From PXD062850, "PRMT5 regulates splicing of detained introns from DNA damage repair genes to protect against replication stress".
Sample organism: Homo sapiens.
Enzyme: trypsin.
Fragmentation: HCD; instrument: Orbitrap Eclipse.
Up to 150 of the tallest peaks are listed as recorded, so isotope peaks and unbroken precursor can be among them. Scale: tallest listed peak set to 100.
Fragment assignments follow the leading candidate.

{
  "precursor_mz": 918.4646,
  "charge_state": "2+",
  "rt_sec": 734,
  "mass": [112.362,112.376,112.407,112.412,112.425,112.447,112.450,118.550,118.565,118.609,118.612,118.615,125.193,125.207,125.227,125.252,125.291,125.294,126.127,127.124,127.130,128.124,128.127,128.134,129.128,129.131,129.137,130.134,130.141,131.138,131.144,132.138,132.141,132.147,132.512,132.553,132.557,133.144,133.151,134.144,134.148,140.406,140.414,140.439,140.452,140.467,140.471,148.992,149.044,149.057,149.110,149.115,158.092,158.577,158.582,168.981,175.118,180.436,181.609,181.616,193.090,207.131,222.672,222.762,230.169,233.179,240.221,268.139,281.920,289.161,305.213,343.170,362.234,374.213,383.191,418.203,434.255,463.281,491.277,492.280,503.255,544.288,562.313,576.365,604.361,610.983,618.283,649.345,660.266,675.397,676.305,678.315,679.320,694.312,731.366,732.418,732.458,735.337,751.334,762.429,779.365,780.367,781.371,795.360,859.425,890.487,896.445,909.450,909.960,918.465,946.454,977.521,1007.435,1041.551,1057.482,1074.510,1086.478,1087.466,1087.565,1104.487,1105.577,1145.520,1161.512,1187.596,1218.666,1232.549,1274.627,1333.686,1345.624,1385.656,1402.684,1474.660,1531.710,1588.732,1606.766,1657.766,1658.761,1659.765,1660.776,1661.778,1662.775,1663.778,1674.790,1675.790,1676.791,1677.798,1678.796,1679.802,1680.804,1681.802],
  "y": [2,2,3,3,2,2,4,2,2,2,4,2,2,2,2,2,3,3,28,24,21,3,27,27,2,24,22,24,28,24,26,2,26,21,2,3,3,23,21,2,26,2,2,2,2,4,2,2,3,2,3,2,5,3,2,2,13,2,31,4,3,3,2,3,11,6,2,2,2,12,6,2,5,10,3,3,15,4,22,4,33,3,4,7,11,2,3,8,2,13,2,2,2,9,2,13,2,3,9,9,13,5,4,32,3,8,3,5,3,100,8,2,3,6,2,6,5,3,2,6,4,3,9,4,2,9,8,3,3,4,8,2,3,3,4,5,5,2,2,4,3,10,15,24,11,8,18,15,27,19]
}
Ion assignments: precursor(2+) (918.465), y4 (503.255), reporter (130.141), reporter (126.127), reporter (128.134), reporter (128.127), reporter (134.148), reporter (131.144), reporter (132.141), reporter (129.131), reporter (130.134), reporter (127.124), reporter (131.138), reporter (133.144), reporter (129.137), reporter (133.151), reporter (132.147), reporter (127.130), b1 (434.255), y1 (175.118), y3 (374.213), b4 (762.429), y12 (1402.684), y8 (946.454), b3 (649.345), y11 (1274.627), b5 (890.487), y9 (1074.510), whole tag (305.213), y1-NH3 (158.092), y12-NH3 (1385.656), y10 (1187.596), b7 (1105.577), b2 (562.313), y5 (618.283), b9 (1333.686), y7 (859.425), reporter (128.124), reporter (134.144), reporter (132.138), y6 (731.366), b7-H2O (1087.565), b6 (977.521), b8 (1218.666), reporter (129.128), y9-NH3 (1057.482)
Rank 1: (+304.21)-EQSLQSQLDEAQR [high]
Formula: C69[13C]7H127N21[15N]2O29
Calculated monoisotopic mass: 1834.9346 Da
Error: -10.8 ppm
Matched intensity: 54%
From protein: Centrosome-associated protein CEP250 (CEP250, Q9BV73)
Species: Homo sapiens
Residues the ladder does not order: A11-Q12